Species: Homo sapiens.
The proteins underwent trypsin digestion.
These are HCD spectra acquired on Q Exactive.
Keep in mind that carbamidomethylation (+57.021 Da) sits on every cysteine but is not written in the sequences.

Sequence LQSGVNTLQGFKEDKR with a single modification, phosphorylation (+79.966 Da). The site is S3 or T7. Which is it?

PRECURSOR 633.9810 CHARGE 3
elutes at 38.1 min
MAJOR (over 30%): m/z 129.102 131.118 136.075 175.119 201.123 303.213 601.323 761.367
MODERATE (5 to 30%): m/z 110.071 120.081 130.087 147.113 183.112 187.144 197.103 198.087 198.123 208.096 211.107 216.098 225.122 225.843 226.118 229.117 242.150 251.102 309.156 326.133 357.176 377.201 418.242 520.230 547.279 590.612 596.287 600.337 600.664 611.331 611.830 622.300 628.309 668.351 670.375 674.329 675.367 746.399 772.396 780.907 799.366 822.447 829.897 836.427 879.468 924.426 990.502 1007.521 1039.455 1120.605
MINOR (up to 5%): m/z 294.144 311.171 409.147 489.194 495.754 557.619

Evidence: y10(2+) at 611.331, y11(2+) at 668.351 and y13(2+) at 746.399. Fits S3. Does not fit T7. The peptide is LQS[+79.9663]GVNTLQGFKEDKR, with the modification on S3.

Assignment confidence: 99%
Fragment ions:
* 303.213 = y2
* 601.323 = precursor-H3PO4(3+)
* 175.119 = y1
* 242.150 = b2
* 879.468 = y7
* 829.897 = y14(2+)
* 668.351 = y11(2+)
* 780.907 = y14-H3PO4(2+)
* 1007.521 = y8
* 746.399 = y13(2+)
* 799.366 = b14(2+)
* 225.122 = b2-NH3
* 198.087 = int NT-H2O
* 120.081 = imm F
* 216.098 = int NT
* 596.287 = y15(3+)
* 990.502 = y8-NH3
* 611.830 = y10(2+) 13C
* 628.309 = precursor-NH3(3+)
* 1120.605 = y9
* 611.331 = y10(2+)
* 547.279 = y4
* 418.242 = y3
* 822.447 = y6
* 311.171 = b3-H3PO4
* 495.754 = y8-NH3(2+)
* 409.147 = b3